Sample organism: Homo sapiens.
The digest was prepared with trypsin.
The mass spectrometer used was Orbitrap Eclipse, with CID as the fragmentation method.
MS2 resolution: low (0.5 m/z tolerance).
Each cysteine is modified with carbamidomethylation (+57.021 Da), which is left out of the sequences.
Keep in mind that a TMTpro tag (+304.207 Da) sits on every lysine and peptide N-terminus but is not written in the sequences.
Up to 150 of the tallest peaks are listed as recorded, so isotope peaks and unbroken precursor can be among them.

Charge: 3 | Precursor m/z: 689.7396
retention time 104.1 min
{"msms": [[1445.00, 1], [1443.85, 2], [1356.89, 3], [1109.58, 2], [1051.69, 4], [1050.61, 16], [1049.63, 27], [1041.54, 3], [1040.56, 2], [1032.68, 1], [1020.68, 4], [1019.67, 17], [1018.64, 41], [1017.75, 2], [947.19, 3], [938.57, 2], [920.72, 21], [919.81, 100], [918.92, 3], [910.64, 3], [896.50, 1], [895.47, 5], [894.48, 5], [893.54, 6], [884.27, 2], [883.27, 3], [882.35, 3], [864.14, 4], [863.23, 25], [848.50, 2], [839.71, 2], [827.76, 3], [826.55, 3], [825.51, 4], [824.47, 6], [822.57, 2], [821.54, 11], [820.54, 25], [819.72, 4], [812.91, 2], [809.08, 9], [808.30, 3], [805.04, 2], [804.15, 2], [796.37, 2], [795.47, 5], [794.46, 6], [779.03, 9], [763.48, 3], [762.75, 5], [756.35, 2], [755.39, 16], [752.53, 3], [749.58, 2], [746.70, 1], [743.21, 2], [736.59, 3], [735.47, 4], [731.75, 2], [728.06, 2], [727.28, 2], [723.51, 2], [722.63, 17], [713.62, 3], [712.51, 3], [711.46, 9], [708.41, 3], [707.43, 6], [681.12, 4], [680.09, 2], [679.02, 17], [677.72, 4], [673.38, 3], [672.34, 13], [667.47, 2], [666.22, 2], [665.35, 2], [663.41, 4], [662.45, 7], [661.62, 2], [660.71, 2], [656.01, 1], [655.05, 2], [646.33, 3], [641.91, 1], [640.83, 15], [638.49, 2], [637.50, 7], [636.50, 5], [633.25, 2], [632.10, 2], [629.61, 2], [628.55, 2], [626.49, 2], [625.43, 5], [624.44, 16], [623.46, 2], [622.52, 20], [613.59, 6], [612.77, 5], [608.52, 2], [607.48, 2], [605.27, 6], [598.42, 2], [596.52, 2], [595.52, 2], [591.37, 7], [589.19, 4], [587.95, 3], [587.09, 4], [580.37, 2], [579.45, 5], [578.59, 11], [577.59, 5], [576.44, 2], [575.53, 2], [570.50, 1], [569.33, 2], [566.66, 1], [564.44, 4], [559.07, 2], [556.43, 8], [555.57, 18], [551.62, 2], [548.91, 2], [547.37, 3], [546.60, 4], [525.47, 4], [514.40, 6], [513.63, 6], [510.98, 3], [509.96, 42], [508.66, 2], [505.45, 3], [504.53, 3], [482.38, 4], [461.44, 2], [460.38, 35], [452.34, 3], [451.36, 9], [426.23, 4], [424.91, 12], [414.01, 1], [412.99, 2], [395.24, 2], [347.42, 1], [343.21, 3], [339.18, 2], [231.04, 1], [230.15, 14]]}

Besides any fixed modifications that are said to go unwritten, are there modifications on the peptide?
No, none to report.

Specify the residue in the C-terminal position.
Asparagine (N).

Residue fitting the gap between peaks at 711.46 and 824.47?
Taking the difference yields 113.01, in agreement with leucine or isoleucine (L/I), residue mass 113.08.

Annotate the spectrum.
230.15	y2
343.21	y3
424.91	b5²⁺
460.38	b6²⁺
509.96	b7²⁺
622.52	b10²⁺ or b3
624.44	y6
625.43	y6+i
679.02	b11²⁺
711.46	y7
712.51	y7+i
722.63	b12²⁺
735.47	b4
820.54	a5
824.47	y8
825.51	y8+i
863.23	b15²⁺
919.81	b16²⁺
1018.64	b7
1019.67	b7+i
1049.63	y11
1050.61	y11+i
1356.89	b11

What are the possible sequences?
* ETSLLAVPGALSPLAIPN (almost certain)

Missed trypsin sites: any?
It has none.

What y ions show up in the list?
y2, y3, y6, y7, y8 and y11.